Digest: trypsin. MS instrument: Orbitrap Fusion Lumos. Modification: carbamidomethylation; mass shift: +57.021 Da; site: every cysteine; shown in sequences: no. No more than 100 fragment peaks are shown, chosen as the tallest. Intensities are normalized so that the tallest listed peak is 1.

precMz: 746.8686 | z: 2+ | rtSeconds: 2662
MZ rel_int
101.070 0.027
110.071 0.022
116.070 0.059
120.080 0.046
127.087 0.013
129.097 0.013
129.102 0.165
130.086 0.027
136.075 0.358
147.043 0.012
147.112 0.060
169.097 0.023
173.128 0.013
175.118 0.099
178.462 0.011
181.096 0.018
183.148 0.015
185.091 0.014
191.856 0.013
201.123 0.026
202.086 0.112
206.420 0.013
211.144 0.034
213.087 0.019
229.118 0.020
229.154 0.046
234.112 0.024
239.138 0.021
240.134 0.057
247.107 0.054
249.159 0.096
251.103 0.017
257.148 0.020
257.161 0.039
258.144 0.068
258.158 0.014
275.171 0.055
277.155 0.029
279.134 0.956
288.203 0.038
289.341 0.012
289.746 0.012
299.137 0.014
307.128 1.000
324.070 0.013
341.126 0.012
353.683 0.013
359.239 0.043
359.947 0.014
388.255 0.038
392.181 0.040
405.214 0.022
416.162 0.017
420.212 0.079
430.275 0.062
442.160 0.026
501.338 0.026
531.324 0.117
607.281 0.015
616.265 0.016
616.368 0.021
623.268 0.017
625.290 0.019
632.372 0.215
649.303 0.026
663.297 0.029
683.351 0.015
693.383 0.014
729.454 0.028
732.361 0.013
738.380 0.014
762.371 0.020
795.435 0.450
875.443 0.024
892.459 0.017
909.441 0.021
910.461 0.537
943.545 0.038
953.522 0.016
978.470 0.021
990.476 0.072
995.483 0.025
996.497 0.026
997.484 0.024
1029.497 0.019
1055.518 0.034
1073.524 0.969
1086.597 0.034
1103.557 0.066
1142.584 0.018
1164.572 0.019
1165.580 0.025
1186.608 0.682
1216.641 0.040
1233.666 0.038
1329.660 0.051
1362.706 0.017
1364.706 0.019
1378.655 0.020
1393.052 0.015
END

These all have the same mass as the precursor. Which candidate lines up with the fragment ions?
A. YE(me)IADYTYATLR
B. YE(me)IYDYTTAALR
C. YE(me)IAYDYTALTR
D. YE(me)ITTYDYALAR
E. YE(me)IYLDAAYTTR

B
Number of matched b and y ions: 7 for A, 13 for B, 6 for C, 8 for D and 7 for E.

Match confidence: 90%
Annotated peaks: 136.075 [Y immonium], 175.118 [y1], 229.154 [int E(me)I-CO], 239.138 [int E(me)I-H2O], 249.159 [int IY-CO], 257.148 [int E(me)I], 277.155 [int IY], 279.134 [a2], 288.203 [y2], 307.128 [b2], 359.239 [y3], 392.181 [int IYD], 420.212 [b3], 430.275 [y4], 442.160 [int YDY], 531.324 [y5], 632.372 [y6], 795.435 [y7], 910.461 [y8], 1055.518 [y9-H2O], 1073.524 [y9], 1186.608 [y10], 1329.660 [y11]